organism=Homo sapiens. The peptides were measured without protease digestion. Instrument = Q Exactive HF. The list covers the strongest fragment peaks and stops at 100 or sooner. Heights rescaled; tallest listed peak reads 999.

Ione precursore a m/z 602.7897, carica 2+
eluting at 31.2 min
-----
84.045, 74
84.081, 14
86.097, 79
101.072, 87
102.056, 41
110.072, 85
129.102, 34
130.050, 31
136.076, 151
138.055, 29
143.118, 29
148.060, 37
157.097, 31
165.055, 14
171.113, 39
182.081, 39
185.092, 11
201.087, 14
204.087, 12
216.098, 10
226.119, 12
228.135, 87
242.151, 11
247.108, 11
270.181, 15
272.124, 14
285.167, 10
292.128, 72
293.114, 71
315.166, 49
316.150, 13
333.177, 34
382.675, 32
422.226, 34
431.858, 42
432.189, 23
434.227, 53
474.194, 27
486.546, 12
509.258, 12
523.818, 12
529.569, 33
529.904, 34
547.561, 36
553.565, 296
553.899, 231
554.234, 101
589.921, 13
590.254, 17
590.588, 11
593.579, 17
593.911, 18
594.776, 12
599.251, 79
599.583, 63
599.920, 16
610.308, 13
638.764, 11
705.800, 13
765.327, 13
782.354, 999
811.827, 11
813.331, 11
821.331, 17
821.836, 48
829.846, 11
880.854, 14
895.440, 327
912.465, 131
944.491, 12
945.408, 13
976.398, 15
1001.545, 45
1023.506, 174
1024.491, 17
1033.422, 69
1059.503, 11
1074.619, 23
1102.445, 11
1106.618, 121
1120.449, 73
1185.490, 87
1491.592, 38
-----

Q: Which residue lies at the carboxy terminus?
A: Y, tyrosine.

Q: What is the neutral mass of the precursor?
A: That works out to 1203.565 Da: (m/z − 1.00728) × 2.

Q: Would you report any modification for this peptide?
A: No, there is none to report.

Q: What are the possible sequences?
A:
* RQHSTGDLQY [0.99]

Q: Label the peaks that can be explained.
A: {"84.05": "Imm-Q-NH3", "86.10": "Imm-L/I", "101.07": "Imm-Q", "110.07": "Imm-H", "136.08": "Imm-Y", "182.08": "y1", "242.15": "internal-LQ", "285.17": "b2", "292.13": "y2-H2O", "293.11": "y2-NH3", "382.68": "b7-H2O++", "422.23": "b3", "509.26": "b4", "610.31": "b5", "765.33": "b7-NH3", "782.35": "b7", "895.44": "b8", "1023.51": "b9"}